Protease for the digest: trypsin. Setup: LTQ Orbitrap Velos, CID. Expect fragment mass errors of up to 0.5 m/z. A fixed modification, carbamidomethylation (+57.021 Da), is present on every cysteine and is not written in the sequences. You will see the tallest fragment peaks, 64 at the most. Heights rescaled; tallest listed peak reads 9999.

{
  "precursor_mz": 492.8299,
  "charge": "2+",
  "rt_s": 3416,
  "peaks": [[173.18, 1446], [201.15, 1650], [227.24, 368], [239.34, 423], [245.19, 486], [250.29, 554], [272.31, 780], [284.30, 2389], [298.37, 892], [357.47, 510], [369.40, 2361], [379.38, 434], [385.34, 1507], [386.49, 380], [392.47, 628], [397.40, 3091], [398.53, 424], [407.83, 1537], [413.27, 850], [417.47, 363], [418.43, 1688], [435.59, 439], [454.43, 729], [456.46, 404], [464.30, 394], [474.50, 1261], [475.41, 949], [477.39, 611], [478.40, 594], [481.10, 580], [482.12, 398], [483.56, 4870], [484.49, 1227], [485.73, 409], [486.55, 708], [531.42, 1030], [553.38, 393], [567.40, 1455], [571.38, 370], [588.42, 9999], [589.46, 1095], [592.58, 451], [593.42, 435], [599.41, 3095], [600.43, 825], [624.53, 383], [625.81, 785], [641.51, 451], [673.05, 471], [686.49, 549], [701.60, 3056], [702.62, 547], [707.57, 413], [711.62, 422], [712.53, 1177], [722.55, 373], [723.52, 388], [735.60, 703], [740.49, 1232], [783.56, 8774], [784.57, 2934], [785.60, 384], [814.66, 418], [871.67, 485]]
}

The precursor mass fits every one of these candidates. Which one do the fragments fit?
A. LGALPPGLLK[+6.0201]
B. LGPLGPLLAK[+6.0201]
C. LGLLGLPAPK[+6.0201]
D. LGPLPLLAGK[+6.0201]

C fits best.

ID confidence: 99%
Explained peaks: 250.29 -> y2 | 284.30 -> b3 | 369.40 -> a4 | 379.38 -> b4-H2O | 397.40 -> b4 | 398.53 -> b4 13C | 407.83 -> y8++ | 418.43 -> y4 | 454.43 -> b5 | 483.56 -> prec-H2O++ | 531.42 -> y5 | 567.40 -> b6 | 588.42 -> y6 | 589.46 -> y6 13C | 701.60 -> y7 | 702.62 -> y7 13C | 707.57 -> a8 | 735.60 -> b8 | 871.67 -> y9